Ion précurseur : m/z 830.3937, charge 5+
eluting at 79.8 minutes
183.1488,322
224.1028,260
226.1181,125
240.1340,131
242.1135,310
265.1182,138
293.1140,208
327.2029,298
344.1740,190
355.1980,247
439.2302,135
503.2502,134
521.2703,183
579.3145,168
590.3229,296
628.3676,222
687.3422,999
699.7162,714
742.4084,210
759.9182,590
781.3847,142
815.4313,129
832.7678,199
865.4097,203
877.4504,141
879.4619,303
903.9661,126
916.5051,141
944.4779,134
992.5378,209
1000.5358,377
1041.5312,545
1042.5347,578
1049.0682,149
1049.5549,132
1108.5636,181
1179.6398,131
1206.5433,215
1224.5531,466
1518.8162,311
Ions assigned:
865.4097  y23 3+
293.1140  b2 +YE
503.2502  b4 +PI
1179.6398  y10-H3PO4
590.3229  y10-H3PO4 2+
265.1182  a2
Best candidate: YEPIPFSASMNESTPTGITDHIAQGPEPNLEES[Phospho]PKRK - tentative, 60% / something unlisted - tentative, 40%
Observed mass: 4146.932 Da

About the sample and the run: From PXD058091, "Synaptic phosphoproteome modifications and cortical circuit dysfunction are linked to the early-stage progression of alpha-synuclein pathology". Species of origin: Mus musculus. The sample: strain: C57; material: sensorimotor cortex homogenate; treatment: alpha-synuclein preformed fibrils; time: 3 months post-injection; extract: phosphopeptide enrichment (PolyMAC). Digestion of the proteins employed trypsin. Which instrument and fragmentation? Orbitrap Fusion Lumos and HCD.